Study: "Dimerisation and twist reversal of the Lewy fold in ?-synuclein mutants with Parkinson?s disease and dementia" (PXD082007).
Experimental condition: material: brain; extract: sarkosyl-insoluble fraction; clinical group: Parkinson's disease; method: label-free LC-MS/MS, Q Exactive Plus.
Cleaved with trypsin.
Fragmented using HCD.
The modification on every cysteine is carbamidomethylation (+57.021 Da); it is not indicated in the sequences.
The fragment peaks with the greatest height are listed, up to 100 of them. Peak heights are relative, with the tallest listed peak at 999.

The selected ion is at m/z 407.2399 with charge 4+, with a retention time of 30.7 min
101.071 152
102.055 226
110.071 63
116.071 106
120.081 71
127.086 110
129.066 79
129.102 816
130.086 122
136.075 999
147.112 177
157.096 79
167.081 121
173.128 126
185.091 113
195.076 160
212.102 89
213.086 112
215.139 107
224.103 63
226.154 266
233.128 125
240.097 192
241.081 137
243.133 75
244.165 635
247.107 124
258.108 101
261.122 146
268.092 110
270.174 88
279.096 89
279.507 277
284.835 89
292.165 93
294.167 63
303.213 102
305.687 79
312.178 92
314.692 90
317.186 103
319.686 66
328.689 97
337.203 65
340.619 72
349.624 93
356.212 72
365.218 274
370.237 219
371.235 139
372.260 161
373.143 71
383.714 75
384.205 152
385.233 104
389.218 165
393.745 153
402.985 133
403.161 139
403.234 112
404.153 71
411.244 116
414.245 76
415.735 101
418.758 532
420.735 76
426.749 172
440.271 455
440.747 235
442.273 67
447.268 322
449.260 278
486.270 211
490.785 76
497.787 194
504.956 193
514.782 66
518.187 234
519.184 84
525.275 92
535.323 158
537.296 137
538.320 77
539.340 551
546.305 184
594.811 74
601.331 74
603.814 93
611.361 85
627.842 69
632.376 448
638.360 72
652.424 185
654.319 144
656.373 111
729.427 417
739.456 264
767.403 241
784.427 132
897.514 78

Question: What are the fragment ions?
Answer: immonium Q (101.07) | immonium E (102.06) | y1-H2O (129.10) | y1-NH3 (130.09) | immonium Y (136.08) | y1 (147.11) | a2 (215.14) | y2-H2O (226.15) | b2 (243.13) | y2 (244.17) | b5-H2O 2+ (319.69) | b5 2+ (328.69) | y6 2+ (365.22) | a3 (371.24) | y3 (372.26) | b6 2+ (385.23) | int(PYK) (389.22) | precursor-NH3 4+ (402.99) | precursor-NH3 4+ 13C (403.23) | int(ERK) (414.25) | y7-NH3 2+ (420.74) | b7-NH3 2+ (440.75) | b7 2+ (449.26) | int(PPYK) (486.27) | b8 2+ (497.79) | y12 3+ (504.96) | y4 (535.32) | b10 2+ (627.84) | y5 (632.38) | b5-H2O (638.36) | b5 (656.37) | y6 (729.43) | b7 (897.51)

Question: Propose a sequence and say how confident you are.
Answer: LERKEIQPPYKPK, probability 99%